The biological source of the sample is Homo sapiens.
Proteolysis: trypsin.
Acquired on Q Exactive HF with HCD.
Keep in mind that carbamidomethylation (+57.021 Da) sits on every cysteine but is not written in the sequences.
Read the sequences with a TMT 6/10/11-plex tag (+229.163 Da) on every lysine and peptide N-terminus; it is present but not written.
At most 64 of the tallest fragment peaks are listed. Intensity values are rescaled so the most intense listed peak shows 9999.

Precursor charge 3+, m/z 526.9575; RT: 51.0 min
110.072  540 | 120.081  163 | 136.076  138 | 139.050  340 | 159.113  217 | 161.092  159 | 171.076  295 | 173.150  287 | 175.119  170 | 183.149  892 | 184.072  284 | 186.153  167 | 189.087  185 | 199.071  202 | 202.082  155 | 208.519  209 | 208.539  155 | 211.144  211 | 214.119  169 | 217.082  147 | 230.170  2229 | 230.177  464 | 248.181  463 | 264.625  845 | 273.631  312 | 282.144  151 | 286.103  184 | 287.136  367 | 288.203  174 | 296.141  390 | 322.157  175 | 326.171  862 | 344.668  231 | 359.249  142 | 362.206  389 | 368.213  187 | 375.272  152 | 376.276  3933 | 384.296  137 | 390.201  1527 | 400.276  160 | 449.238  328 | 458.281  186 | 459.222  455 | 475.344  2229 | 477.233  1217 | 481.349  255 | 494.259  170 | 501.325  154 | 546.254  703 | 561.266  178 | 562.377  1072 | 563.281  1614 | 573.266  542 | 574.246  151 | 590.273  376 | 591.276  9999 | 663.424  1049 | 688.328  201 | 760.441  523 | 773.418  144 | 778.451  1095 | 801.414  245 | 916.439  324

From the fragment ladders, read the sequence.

The precursor ion (m/z 526.9575, charge 3+) has a neutral mass of 1577.851 Da.

y series | from C-terminus | start H2O + H+ (19.018):
y1 376.276: +357.258 = K(+229.16)
y2 475.344: +99.068 = V
y3 562.377: +87.033 = S
y4 663.424: +101.047 = T
y5 778.451: +115.027 = D
Taking the last y ion from MH+ leaves 800.41 = a gap (residues unknown)

Series: b; read from: N-terminus; start: a proton (1.007):
b1 390.201: +389.194 = C(+57.02) with the terminal +229.16
b2 477.233: +87.032 = S
b3 591.276: +114.043 = N
b4 688.328: +97.052 = P
b5 801.414: +113.086 = L/I
b6 916.439: +115.025 = D

The peptide assignment is CSNPLDTSVK, for which the calculated mass is 1577.849 Da. Telling L from I takes more than these masses.

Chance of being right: 99%
Peak identities:
- 376.276: y(1)
- 475.344: y(2)
- 562.377: y(3)
- 663.424: y(4)
- 778.451: y(5)
- 368.213: y(8)^3
- 390.201: b(1)
- 477.233: b(2)
- 591.276: b(3)
- 688.328: b(4)
- 801.414: b(5)
- 916.439: b(6)
- 359.249: y(1)-NH3
- 760.441: y(5)-H2O
- 459.222: b(2)-H2O
- 573.266: b(3)-H2O
- 574.246: b(3)-NH3
- 362.206: a(1)
- 449.238: a(2)
- 563.281: a(3)
- 773.418: a(5)
- 161.092: internal-TS-CO
- 171.076: internal-TS-H2O
- 183.149: internal-PL-CO
- 184.072: internal-SN-H2O
- 189.087: internal-TS
- 199.071: internal-DT-H2O
- 202.082: internal-SN
- 211.144: internal-PL
- 217.082: internal-DT
- 326.171: internal-PLD
- 230.170: intact tag